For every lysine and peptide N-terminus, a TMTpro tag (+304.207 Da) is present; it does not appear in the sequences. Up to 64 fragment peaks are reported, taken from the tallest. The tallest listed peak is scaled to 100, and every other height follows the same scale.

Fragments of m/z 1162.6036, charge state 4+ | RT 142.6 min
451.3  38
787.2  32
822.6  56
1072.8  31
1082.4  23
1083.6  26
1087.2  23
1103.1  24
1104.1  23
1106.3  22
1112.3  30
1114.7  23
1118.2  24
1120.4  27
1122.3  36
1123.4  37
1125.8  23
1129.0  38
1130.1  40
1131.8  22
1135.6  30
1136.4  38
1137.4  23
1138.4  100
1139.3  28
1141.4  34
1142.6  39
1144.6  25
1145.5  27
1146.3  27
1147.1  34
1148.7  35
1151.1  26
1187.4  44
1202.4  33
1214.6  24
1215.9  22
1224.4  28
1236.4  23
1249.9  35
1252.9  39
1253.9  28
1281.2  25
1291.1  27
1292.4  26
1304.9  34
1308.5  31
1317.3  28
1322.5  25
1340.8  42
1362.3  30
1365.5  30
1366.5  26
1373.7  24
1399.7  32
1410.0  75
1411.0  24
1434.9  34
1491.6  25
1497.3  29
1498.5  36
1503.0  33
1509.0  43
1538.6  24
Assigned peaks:
y1 451.3
b11(2+) 787.2
b12(2+) 822.6
b16(2+) 1072.8
y27(3+) 1118.2
b17(2+) 1123.4
y17(2+) 1138.4
b19(2+) 1187.4
y19(2+) 1202.4
y20(2+) 1252.9
b21(2+) 1292.4
y21(2+) 1317.3
b34(3+) 1362.3
b23(2+) 1399.7
y23(2+) or b10 1410.0
y9 1434.9
y24(2+) 1503.0
y25(2+) 1538.6
Peptide: VNPSQTHNNLYAWGQETGAPILTDDVSLQVFMDHLK
Est. probability: 90%
Modified residues: only the fixed ones | Formula: C195[13C]14H322N50[15N]4O63S | Calculated monoisotopic mass: 4646.3725 Da | Precursor mass error: +2.8 ppm | Share of listed intensity explained: 35% | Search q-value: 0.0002 | Protein match: Protein transport protein Sec23B (SEC23B, Q15437) | Residues: 724-759 | Stretches of unproven order: V1-N9, L10-Y11, W13-Q15, G18-A19, P20-I21, L22-T23, D24-S27, L28-H34

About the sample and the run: The sample material stems from Homo sapiens. Experimental condition: strain: HEK293T; material: cultured cells; extract: AHA-labelled newly synthesized proteins, streptavidin enrichment. The peptides result from digestion with trypsin. The mass spectrometer used was Orbitrap Fusion Lumos, with CID as the fragmentation method. Fragments were measured at unit resolution, so match them within 0.5 m/z.